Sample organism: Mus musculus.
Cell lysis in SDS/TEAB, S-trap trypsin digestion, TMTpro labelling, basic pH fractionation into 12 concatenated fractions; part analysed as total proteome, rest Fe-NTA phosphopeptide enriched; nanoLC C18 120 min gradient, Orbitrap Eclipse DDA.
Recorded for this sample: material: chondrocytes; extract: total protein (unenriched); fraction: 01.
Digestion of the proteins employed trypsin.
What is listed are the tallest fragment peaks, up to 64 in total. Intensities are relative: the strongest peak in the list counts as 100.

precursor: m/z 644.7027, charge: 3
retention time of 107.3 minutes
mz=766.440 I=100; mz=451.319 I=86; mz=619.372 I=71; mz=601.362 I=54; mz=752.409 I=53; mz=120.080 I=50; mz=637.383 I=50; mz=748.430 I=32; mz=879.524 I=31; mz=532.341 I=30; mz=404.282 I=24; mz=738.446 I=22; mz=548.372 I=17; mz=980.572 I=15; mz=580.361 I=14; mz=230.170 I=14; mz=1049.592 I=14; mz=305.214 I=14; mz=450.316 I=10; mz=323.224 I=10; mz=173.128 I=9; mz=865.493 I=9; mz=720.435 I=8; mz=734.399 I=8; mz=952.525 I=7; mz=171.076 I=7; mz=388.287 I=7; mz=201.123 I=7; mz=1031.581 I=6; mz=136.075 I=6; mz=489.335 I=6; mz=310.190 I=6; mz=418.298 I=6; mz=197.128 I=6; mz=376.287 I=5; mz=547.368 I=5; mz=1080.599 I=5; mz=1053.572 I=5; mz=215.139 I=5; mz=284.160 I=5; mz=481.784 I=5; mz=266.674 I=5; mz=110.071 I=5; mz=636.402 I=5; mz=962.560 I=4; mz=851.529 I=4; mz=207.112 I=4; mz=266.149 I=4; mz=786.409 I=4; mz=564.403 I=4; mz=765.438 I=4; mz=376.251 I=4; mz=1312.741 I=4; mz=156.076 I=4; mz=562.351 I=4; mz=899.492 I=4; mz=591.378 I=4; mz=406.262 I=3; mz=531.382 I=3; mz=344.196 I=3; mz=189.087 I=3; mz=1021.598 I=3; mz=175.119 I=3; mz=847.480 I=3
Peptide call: (tmtpro)-VQSFLTSLDGEK(tmtpro)
Certainty: firm, 99%
Also possible: none close
Error: +0.1 ppm
Intensity explained: 81%
Backbone bonds with an ion: 11 of 11
Source protein: Protein Noxp20 (Fam114a1, Q9D281)
Protein's organism: Mus musculus
Measured neutral mass: 1931.086 Da
Order not shown by the fragments: none
Fragment assignments:
451.319	y1
580.361	y2
637.383	y3
752.409	y4
865.493	y5
952.525	y6
1053.572	y7
404.282	b1
532.341	b2
619.372	b3
766.440	b4
879.524	b5
980.572	b6
562.351	y2-18
310.190	y3-18^2+
734.399	y4-18
847.480	y5-18
601.362	b3-18
748.430	b4-18
962.560	b6-18
1049.592	b7-18
376.287	a1
591.378	a3
738.446	a4
851.529	a5
171.076	TS-18 internal
173.128	SL-28 internal
189.087	TS internal
197.128	LT-18 internal
201.123	SL internal
215.139	LT internal
120.080	Imm-F
305.214	whole tag